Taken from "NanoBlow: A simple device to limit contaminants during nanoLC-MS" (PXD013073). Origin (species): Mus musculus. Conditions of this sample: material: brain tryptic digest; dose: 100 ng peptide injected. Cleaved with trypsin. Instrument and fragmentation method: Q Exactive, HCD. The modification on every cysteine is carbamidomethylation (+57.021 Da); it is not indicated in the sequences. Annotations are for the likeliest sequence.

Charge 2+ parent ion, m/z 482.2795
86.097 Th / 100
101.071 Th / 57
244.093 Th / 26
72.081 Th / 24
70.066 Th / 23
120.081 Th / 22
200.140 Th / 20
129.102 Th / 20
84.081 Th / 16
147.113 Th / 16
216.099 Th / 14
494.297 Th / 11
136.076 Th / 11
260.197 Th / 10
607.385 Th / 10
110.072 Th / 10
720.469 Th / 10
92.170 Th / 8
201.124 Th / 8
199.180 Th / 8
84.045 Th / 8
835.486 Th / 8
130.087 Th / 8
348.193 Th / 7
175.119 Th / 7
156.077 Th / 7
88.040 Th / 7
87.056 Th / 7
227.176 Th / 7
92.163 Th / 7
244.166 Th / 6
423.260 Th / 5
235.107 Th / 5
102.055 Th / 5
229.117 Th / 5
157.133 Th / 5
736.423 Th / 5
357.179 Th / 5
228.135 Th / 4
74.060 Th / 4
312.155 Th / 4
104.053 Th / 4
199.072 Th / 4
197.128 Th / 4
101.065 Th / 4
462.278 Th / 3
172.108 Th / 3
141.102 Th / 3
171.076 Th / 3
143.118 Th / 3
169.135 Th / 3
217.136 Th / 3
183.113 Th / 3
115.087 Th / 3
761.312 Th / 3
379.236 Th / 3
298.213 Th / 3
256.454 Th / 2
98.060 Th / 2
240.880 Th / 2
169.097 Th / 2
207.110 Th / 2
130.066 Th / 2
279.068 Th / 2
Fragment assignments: [(147.113, "y1"), (494.297, "y4"), (607.385, "y5"), (736.423, "y6"), (835.486, "y7"), (228.135, "b2"), (357.179, "b3"), (129.102, "y1-H2O"), (130.087, "y1-NH3"), (101.071, "a1"), (200.140, "a2"), (199.180, "internal LL-CO"), (201.124, "internal VE-CO"), (227.176, "internal LL"), (229.117, "internal VE"), (235.107, "internal AY"), (298.213, "internal LLA"), (348.193, "internal LAY"), (72.081, "imm. V"), (84.045, "imm. E-H2O"), (84.081, "imm. K-NH3"), (86.097, "imm. L/I"), (102.055, "imm. E"), (136.076, "imm. Y")]
Best match: QVELLAYK - 95%
PTMs: none | Chemical formula: C45H74N10O13 | Calculated mass: 962.5437 Da | Matched intensity: 60% | Bond coverage: 5 of 7 | Residues whose order the peaks leave open: L5-Y7